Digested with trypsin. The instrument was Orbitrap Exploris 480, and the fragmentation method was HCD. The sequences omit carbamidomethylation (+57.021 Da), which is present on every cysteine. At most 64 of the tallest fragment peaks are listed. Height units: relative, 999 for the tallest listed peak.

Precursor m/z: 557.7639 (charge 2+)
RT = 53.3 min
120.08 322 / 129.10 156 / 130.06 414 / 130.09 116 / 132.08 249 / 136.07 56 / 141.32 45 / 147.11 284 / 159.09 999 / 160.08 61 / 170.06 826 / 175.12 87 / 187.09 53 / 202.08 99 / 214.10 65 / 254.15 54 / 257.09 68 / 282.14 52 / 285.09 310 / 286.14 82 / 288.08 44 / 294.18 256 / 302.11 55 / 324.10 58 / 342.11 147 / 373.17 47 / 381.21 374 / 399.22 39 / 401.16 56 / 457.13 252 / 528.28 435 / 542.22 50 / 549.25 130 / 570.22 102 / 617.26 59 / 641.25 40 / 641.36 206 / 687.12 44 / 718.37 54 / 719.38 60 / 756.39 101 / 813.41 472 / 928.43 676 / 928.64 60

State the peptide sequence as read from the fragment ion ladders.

Precursor (2+) at m/z 557.7639: neutral mass 1113.513 Da.

y ions in order from the C-terminus, measured from water plus a proton (19.018):
y1 147.11: +128.09 = K
y2 294.18: +147.07 = F
y3 381.21: +87.03 = S
y4 528.28: +147.07 = F
y5 641.36: +113.08 = L/I
y6 756.39: +115.03 = D
y7 813.41: +57.02 = G
y8 928.43: +115.02 = D
Remaining mass between the last y ion and MH+: 186.09 = W

This spectrum was matched to WDGDIFSFK, which has a computed mass of 1113.513 Da. Telling L from I takes more than these masses.

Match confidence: 0.99
Peak annotations: W immonium = 159.09, y8 = 928.43, y7 = 813.41, y4 = 528.28, y3 = 381.21, F immonium = 120.08, y1 = 147.11, y2 = 294.18, y5 = 641.36, y1-18 = 129.10, precursor-17(2+) = 549.25, y1-17 = 130.09, y6 = 756.39, internal GDI = 286.14, b2 = 302.11, internal DGD = 288.08